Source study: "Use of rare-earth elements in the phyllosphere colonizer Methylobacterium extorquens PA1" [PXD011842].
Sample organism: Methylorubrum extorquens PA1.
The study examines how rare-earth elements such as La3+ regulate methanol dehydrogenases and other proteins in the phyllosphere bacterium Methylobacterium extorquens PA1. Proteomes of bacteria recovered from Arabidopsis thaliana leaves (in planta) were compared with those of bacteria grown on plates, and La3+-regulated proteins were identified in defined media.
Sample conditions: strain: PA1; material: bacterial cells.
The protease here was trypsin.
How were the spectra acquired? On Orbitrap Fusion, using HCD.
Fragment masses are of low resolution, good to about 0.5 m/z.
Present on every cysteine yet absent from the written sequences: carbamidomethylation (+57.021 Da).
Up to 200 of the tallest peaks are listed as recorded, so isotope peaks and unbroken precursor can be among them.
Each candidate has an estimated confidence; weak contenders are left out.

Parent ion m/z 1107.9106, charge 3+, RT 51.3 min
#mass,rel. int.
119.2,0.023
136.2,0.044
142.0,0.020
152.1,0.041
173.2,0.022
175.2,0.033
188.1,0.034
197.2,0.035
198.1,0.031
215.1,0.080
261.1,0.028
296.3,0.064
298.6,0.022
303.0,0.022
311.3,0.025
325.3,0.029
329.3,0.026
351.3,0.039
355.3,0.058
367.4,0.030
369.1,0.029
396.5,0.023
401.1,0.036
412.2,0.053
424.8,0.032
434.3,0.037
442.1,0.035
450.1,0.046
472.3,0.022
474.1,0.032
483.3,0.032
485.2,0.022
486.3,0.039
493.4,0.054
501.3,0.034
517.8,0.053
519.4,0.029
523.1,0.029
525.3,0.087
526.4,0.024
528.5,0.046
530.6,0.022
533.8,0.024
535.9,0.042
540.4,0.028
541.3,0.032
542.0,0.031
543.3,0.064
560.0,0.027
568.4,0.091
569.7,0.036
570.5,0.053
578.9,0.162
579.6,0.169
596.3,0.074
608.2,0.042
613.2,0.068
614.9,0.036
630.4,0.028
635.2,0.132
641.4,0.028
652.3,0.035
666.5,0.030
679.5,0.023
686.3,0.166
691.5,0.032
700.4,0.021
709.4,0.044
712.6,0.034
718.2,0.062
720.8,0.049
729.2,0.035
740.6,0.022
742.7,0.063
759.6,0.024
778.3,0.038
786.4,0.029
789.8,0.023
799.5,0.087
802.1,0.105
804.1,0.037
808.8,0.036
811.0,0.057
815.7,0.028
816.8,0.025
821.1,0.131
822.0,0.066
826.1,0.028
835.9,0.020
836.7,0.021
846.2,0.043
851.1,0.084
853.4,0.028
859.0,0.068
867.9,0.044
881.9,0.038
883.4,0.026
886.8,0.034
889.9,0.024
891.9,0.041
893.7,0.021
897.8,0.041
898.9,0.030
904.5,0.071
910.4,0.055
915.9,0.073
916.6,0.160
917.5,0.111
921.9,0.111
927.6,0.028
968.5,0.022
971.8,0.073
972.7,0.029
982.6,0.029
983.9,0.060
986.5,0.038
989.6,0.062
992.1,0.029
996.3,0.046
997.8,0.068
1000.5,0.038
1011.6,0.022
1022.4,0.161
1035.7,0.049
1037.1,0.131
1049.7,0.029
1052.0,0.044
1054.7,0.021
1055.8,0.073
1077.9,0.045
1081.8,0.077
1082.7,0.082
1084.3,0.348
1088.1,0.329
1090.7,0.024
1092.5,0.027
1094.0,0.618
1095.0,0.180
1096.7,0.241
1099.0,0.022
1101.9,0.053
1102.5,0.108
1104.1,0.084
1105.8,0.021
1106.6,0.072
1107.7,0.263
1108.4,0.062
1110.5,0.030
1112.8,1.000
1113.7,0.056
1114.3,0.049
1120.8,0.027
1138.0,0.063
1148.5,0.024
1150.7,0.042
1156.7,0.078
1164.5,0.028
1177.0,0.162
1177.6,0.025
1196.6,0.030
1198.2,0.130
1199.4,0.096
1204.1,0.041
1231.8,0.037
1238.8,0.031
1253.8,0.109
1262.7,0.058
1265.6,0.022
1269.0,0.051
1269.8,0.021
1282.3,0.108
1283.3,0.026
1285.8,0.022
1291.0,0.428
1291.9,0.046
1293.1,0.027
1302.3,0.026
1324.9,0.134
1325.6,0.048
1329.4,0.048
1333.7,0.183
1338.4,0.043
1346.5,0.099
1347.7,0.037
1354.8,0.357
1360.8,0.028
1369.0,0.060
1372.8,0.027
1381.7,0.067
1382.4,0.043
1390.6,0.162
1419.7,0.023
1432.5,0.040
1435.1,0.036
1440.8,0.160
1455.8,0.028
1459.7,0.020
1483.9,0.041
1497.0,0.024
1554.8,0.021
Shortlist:
  LTVQTAQGQK(carb)GPQVTAVNSVDTSTAEAAPPRR (probable)
Modifications: carbamylation on K10 | Elemental formula: C138H233N45O50 | Theoretical neutral mass: 3320.7073 Da | Precursor mass error: +0.8 ppm | Explained intensity: 24% | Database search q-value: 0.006
Peak annotations: 175.2 = y1; 215.1 = b2; 525.3 = y4; 526.4 = y4 iso1; 543.3 = b5; 686.3 = y13^2+; 799.5 = b8; 921.9 = y18^2+; 927.6 = b9; 968.5 = y9; 1084.3 = y21^2+; 1112.8 = y22^2+; 1198.2 = y23^2+; 1291.0 = y25^2+; 1354.8 = y26^2+; 1390.6 = y27^2+ or b28-H2O^2+; 1440.8 = y28^2+